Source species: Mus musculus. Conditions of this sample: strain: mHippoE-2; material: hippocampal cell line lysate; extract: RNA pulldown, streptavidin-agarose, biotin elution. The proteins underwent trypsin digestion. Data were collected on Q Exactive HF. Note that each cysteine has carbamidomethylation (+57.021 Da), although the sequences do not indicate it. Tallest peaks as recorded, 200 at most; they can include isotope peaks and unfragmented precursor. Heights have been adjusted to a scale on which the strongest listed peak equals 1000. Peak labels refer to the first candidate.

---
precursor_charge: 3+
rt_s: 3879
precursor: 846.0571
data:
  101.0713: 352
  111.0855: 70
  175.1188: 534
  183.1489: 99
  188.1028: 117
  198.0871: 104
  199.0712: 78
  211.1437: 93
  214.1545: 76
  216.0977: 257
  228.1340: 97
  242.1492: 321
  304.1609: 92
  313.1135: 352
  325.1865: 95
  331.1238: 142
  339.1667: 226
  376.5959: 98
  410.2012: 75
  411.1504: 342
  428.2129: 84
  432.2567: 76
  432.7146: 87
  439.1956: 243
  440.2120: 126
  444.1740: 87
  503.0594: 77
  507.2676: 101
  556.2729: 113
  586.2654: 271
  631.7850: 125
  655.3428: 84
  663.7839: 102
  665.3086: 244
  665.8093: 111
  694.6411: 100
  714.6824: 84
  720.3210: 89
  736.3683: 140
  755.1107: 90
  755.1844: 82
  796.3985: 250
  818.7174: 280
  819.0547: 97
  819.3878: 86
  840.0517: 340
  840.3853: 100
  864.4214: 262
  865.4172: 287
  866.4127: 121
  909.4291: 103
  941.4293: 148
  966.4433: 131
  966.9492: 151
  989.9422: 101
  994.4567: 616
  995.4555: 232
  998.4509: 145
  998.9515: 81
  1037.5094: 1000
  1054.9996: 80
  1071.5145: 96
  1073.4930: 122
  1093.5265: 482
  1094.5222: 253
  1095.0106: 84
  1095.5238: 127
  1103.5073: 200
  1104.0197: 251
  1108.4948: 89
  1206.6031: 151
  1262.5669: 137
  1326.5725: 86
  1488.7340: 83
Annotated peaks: y1 175.1188, y2 304.1609, y3 432.2567, y7 864.4214, y7^2 432.7146, y9 1108.4948, y11 1326.5725, y11^2 663.7839, y12^2 720.3210, y16^2 941.4293, y17^2 998.4509, y18^2 1054.9996, y19^2 1103.5073, b2 216.0977, b3 331.1238, y11-CH4SO 1262.5669, y11-CH4SO^2 631.7850, y13-CH4SO 1488.7340, y16-CH4SO^2 909.4291, y17-NH3^2 989.9422, y19-CH4SO^2 1071.5145, y19-NH3^2 1095.0106, b2-H2O 198.0871, b2-NH3 199.0712, b3-H2O 313.1135, b4-NH3 411.1504, a1 101.0713, a2 188.1028, p-H2O^3 840.0517, int. PLN 325.1865, int. DPLN 440.2120, int. NDDV 444.1740, p-H2O^3+i 840.3853, y17^2+i 998.9515
Possible sequences:
* QSDPLNDDVLLAM(+15.99)EDM(+15.99)GLDKER | very high, 99%
Elemental formula: C103H170N28O42S2
Precursor mass error: +1.0 ppm
Intensity explained: 41%
Protein: Serine/threonine-protein kinase SIK3 (Sik3, Q6P4S6)
Taxon: Mus musculus
Order taken from the database: Q1-S2, D7-L10, A12-M13, E14-D15, M16-D19
Another precursor seems to contribute: LQEDKEQMAQQLVEETQGFQR (3+), giving b2 242.1492, y4 507.2676, y6 736.3683, y7 865.4172, y8 994.4567, b9 1073.4930, y9 1093.5265, y10 1206.6031